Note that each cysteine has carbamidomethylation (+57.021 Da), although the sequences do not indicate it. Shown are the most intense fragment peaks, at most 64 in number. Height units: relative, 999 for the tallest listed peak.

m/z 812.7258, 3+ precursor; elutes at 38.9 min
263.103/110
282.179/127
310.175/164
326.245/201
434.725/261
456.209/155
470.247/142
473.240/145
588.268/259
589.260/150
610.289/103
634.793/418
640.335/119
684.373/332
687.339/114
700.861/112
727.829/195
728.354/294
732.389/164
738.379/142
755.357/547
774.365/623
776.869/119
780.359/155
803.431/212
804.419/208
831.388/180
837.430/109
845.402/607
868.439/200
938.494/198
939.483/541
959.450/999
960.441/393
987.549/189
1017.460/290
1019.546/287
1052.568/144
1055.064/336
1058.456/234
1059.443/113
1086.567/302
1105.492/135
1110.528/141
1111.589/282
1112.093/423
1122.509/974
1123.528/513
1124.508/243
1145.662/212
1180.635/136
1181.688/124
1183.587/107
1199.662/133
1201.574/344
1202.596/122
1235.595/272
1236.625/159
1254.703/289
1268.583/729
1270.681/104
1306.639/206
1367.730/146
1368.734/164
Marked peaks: 310.175 (y(2) +YK), 473.240 (y(3) +Y), 588.268 (y(4) +D), 687.339 (y(5) +V), 774.365 (y(6) +S), 845.402 (y(7) +A), 959.450 (y(8) +N), 1122.509 (y(9) +Y), 1235.595 (y(10) +L), 1306.639 (y(11) +A), 263.103 (b(2) +DF), 589.260 (b(5) +PQT), 831.388 (b(7) +EI), 1017.460 (b(9) +AD), 1201.574 (b(11) +LA), 456.209 (y(3)-NH3), 1105.492 (y(9)-NH3), 640.335 (int PQTEIA)
ID: DFPQTEIADLALYNASVDYYK
Probability correct: 0.99
Other candidates: none found
Mods: none
Calculated mass: 2435.1533 Da
Mass error: +0.9 ppm
Matched intensity: 35%
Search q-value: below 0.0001
Protein match: Tetratricopeptide repeat protein (MXAN_4870, Q1D2U5)
Residues: 739-759
Taxon: Myxococcus xanthus
Measured neutral mass: 2435.156 Da
Order not shown by the fragments: D1-F2, P3-T5, E6-I7, A8-D9, Y20-K21

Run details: Sample origin: Myxococcus xanthus DK 1622. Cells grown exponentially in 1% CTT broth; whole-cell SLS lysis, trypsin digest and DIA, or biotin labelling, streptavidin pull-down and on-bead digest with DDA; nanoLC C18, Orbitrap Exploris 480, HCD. The sample: strain: DK1622 background; material: cells. Protein cleavage by trypsin. Measured on Orbitrap Exploris 480 (HCD).